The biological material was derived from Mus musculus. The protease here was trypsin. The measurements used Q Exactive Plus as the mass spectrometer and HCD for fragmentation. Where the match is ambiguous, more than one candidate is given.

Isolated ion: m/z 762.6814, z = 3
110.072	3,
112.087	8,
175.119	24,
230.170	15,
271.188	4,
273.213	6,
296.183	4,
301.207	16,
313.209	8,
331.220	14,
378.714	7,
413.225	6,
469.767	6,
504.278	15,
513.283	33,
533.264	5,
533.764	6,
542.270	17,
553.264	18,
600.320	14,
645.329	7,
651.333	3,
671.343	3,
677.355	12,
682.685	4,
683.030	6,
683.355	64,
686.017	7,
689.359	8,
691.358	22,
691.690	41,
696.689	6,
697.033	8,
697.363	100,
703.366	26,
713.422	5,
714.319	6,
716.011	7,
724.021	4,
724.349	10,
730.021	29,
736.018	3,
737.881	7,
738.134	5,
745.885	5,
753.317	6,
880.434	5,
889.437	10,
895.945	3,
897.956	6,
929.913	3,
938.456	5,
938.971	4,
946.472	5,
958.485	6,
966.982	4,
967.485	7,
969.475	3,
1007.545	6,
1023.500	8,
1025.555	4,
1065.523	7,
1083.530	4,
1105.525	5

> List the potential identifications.
[TMT6plex]-APSDRS[Phospho]LS[Phospho]PPWEQDRR
Probability: 0.99

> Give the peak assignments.
parent-H3PO4^3 at 730.021 | y1 at 175.119 | b8-H3PO4^2 at 553.264 | y8^2 at 542.270 | b1 at 301.207 | intact tag at 230.170 | y2 at 331.220 | b4 at 600.320 | immonium R-NH3 at 112.087 | y2-H2O at 313.209 | y8-H2O at 1065.523 | b5^2 at 378.714 | y8-H2O^2 iso1 at 533.764 | b7-H3PO4^2 at 469.767 | a1 at 273.213 | b6-H3PO4^2 at 413.225 | int PPWEQD at 753.317 | y8-H2O^2 at 533.264 | b8-H3PO4 at 1105.525 | y8 at 1083.530